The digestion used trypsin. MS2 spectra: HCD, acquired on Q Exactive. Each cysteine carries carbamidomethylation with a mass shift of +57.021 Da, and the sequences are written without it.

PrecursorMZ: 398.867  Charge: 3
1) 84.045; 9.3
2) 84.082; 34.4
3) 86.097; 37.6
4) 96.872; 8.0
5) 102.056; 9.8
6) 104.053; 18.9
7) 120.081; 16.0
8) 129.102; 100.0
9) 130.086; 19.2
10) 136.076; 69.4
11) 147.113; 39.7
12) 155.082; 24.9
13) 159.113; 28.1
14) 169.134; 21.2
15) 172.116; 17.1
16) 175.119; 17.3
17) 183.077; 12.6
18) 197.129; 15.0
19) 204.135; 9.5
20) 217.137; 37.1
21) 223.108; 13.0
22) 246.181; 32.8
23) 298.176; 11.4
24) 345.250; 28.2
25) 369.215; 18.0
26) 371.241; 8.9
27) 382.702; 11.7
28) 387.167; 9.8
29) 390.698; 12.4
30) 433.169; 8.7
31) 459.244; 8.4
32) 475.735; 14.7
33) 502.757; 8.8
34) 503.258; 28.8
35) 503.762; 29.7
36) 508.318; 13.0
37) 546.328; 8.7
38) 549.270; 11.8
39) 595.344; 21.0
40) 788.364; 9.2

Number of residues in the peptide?
Residues: 11.

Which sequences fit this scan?
MIADAM(+15.99)DKVGK
ID confidence: very high

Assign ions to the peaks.
ion	m/z
y1	147.113
y2	204.135
y5	546.328
y7^2	382.702
y9^2	475.735
y1-18	129.102
y1-17	130.086
a2	217.137
K-17 immonium	84.082
L/I immonium	86.097
M immonium	104.053

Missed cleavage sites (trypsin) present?
The sequence shows 1: after K8.

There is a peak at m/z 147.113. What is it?
The peak at m/z 147.113 is the ion y1, which here means the last residue (K), charge 1+.